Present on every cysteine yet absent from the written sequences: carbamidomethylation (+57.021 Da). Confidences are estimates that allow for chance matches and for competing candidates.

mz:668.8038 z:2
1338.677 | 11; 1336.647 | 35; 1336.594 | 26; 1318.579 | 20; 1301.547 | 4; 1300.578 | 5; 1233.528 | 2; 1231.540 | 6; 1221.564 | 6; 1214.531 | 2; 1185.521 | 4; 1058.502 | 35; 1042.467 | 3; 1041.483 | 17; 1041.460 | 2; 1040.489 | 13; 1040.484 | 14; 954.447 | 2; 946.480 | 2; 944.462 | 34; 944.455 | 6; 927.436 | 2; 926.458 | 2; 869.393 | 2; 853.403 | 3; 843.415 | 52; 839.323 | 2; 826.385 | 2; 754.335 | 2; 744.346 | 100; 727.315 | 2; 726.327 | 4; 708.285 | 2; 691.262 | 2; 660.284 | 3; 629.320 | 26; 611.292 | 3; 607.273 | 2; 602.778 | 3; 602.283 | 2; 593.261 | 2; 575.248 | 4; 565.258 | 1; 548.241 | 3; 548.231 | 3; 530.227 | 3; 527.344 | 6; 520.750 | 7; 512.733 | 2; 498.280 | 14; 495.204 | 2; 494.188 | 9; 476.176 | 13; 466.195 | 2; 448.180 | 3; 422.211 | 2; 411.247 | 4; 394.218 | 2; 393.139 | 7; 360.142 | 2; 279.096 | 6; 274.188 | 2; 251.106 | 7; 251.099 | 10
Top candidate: DYNTVDMSHVR
Reliability: confident, 99%
Alternatives: n/a
PTMs: none
Elemental formula: C55H85N17O20S
Theoretical neutral mass: 1335.5877 Da
Precursor error: +4.0 ppm
Matched intensity: 72%
Backbone bonds with an ion: 9 of 10
Source protein: Periplasmic beta-glucosidase (bglX, A0A3M7L6Z4)
Protein positions: 229-239
Observed mass: 1335.593 Da
Order not shown by the fragments: V10-R11
Fragment assignments: a(2) = 251.099 | y(2) = 274.188 | b(2) = 279.096 | b(3) = 393.139 | y(3)-NH3 = 394.218 | y(3) = 411.247 | y(7)++ = 422.211 | a(4) = 466.195 | b(4)-H2O = 476.176 | b(4) = 494.188 | y(4) = 498.280 | y(9)-H2O++ = 520.750 | a(5) = 565.258 | b(5)-H2O = 575.248 | b(5) = 593.261 | y(10)-H2O++ = 602.283 | y(10)-NH3++ = 602.778 | y(10)++ = 611.292 | y(5) = 629.320 | parent-NH3++ = 660.284 | b(6)-NH3 = 691.262 | b(6) = 708.285 | y(6)-NH3 = 727.315 | y(6) = 744.346 | y(7)-NH3 = 826.385 | b(7) = 839.323 | y(7) = 843.415 | y(8)-H2O = 926.458 | y(8)-NH3 = 927.436 | y(8) = 944.462 | y(9)-H2O = 1040.489 | y(9)-NH3 = 1041.483 | y(9) = 1058.502 | y(10) = 1221.564 | parent = 1336.594

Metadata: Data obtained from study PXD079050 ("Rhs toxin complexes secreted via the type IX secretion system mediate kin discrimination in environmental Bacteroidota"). The sample originates from Chryseobacterium nematophagum. Sample details: material: culture supernatant (secreted proteins); time: overnight culture; extract: TCA precipitation. Digestion of the proteins employed trypsin. Source instrument: timsTOF HT.